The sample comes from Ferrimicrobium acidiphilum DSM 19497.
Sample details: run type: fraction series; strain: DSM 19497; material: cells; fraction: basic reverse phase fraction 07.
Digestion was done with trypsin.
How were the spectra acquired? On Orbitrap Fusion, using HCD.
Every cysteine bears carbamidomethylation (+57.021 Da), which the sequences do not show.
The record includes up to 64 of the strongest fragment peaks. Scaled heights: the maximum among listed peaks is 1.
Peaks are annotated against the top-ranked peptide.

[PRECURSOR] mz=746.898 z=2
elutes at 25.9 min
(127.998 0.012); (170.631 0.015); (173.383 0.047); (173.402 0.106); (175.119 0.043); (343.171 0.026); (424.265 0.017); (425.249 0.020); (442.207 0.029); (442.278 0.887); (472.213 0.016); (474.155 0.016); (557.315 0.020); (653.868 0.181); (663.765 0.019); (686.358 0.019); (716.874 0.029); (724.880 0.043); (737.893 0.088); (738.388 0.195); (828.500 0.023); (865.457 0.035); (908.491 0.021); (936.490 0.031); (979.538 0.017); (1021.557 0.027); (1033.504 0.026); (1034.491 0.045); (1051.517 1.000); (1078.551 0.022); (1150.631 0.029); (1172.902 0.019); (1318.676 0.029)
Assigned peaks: 175.119 y1+, 343.171 b3+, 424.265 y4-H2O+, 425.249 y4-NH3+, 442.278 y4+, 472.213 b4+, 557.315 y5+, 653.868 y11++, 686.358 b6+, 737.893 precursor-H2O++, 738.388 precursor-NH3++, 908.491 y8+, 936.490 b8+, 1033.504 b9-H2O+, 1034.491 b9-NH3+, 1051.517 b9+, 1150.631 y10+, 1318.676 b12+
Sequence: ADRELTHLDPLGR - secure
Calculated mass: 1491.7794 Da
Bonds covered: 8 of 12
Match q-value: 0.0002
Species: Ferrimicrobium acidiphilum
Observed mass: 1491.781 Da